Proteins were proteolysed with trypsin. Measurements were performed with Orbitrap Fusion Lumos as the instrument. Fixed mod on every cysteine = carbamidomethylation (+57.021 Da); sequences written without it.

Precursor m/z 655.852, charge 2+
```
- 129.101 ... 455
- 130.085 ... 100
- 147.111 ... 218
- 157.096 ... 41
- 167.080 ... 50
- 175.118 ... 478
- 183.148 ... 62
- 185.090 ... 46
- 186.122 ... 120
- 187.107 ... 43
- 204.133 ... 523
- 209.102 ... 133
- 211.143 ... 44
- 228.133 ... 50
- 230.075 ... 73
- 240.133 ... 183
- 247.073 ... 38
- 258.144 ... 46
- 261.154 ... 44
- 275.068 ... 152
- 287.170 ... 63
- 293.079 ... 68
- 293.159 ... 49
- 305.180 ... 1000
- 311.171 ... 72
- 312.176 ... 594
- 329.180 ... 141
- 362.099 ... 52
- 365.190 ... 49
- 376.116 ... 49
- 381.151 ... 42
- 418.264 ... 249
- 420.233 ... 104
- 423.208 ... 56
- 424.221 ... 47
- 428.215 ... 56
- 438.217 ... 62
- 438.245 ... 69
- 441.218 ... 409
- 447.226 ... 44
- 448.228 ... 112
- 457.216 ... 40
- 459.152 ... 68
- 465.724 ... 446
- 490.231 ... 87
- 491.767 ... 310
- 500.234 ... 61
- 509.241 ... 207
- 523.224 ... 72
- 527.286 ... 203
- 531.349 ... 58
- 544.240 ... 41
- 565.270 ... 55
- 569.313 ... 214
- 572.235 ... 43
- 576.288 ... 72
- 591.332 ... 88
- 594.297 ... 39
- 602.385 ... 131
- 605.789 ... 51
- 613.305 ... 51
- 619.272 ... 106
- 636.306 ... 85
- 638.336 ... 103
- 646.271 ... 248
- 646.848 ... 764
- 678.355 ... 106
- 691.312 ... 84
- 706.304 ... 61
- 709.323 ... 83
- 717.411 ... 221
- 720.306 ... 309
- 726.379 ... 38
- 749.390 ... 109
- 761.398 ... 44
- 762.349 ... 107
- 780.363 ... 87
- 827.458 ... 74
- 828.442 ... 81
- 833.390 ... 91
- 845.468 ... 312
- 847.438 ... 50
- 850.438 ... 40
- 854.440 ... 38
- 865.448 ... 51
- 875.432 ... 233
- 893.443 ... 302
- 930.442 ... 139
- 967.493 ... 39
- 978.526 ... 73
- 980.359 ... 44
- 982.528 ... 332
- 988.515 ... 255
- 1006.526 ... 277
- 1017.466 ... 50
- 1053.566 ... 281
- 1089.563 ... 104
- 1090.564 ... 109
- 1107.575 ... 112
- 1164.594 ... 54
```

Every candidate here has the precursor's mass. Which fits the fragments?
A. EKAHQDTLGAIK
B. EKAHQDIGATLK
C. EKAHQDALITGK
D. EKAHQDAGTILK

C; EKAHQDALITGK. Matched b and y ions by option: 14 for A, 14 for B, 23 for C and 16 for D.

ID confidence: firm
Interpreted peaks:
147.111  y(1)
204.133  y(2)
305.180  y(3)
418.264  y(4)
531.349  y(5)
602.385  y(6)
717.411  y(7)
845.468  y(8)
982.528  y(9)
491.767  y(9)²⁺
1053.566  y(10)
527.286  y(10)²⁺
591.332  y(11)²⁺
258.144  b(2)
329.180  b(3)
594.297  b(5)
709.323  b(6)
780.363  b(7)
893.443  b(8)
447.226  b(8)²⁺
1006.526  b(9)
1107.575  b(10)
1164.594  b(11)
129.101  y(1)-H2O
130.085  y(1)-NH3
186.122  y(2)-H2O
187.107  y(2)-NH3
287.170  y(3)-H2O
827.458  y(8)-H2O
828.442  y(8)-NH3
240.133  b(2)-H2O
311.171  b(3)-H2O
448.228  b(4)-H2O
576.288  b(5)-H2O
691.312  b(6)-H2O
762.349  b(7)-H2O
875.432  b(8)-H2O
438.217  b(8)-H2O²⁺
988.515  b(9)-H2O
1089.563  b(10)-H2O
865.448  a(8)
978.526  a(9)
646.848  precursor-H2O²⁺
209.102  int AH
381.151  int HQD
428.215  int QDAL
1090.564  b(10)-H2O isotope